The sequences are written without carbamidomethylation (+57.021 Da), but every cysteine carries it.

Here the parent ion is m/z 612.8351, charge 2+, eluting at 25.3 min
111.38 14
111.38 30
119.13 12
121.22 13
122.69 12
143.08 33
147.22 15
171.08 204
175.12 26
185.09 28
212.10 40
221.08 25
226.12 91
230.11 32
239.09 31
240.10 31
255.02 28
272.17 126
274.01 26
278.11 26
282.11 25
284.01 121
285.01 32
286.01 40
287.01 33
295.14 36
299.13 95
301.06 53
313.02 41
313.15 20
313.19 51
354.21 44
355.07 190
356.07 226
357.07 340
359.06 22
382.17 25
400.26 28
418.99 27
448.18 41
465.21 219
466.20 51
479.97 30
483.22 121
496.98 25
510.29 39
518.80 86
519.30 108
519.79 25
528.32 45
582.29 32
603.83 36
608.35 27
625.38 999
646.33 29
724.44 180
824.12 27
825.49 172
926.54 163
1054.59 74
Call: (ac)-QQTTVPQKPR
Match confidence: firm, 99%
Mods: acetylation on the N-terminus; Error: -5.4 ppm; Protein: Polymerase delta-interacting protein 3 (POLDIP3, Q9BY77); Location: 103-112; Order not fixed by the main ion series: P6-Q7
Assignments: 625.38 (y(5)); 171.08 (b(1)); 724.44 (y(6)); 825.49 (y(7)); 926.54 (y(8)); 272.17 (y(2)); 483.22 (b(4)-H2O); 299.13 (b(2)); 226.12 (internal PQ); 1054.59 (y(9)); 313.19 (y(5) 2+); 354.21 (y(6)-NH3 2+); 212.10 (internal QT-H2O); 603.83 (prec-H2O 2+); 143.08 (a(1)); 230.11 (internal QT); 582.29 (b(5)-H2O); 400.26 (y(3)); 608.35 (y(5)-NH3); 175.12 (y(1)); 382.17 (b(3)-H2O); 282.11 (b(2)-NH3)

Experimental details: This sample is of Homo sapiens origin. The peptides result from digestion with trypsin. Precursors were fragmented using HCD.